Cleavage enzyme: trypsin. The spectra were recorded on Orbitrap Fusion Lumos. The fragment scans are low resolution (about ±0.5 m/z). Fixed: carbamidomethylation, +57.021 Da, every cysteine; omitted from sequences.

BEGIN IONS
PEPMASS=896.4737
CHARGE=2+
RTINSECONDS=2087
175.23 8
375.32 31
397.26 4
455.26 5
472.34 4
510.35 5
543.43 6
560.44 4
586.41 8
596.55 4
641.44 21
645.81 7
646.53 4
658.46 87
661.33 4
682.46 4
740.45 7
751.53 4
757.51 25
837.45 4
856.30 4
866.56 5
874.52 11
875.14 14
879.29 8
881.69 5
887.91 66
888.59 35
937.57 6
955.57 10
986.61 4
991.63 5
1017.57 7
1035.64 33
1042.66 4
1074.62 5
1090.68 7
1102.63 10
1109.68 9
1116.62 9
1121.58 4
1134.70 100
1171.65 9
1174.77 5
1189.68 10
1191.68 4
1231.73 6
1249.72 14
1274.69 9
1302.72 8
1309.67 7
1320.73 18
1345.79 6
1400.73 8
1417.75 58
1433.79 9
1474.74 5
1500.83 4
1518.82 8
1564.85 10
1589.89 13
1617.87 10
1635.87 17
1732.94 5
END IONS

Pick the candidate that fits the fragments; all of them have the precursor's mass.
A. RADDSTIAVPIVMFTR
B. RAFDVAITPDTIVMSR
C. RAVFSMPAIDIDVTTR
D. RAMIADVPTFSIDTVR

D

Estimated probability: 99%
Ions assigned:
y1+: 175.23
y3+: 375.32
b4-NH3+: 455.26
b5+: 543.43
y5-NH3+: 586.41
b6-NH3+: 641.44
b6+: 658.46
b7-NH3+: 740.45
b7+: 757.51
precursor-H2O++: 887.91
b9-H2O+: 937.57
b9+: 955.57
y9-H2O+: 1017.57
y9+: 1035.64
a10+: 1074.62
b10+: 1102.63
y10-H2O+: 1116.62
y10+: 1134.70
b11-H2O+: 1171.65
b11+: 1189.68
y11-H2O+: 1231.73
y11+: 1249.72
a12+: 1274.69
b12+: 1302.72
y12+: 1320.73
b13-NH3+: 1400.73
b13+: 1417.75
y13+: 1433.79
b14-H2O+: 1500.83
b14+: 1518.82
y14+: 1564.85
a15+: 1589.89
b15+: 1617.87
y15+: 1635.87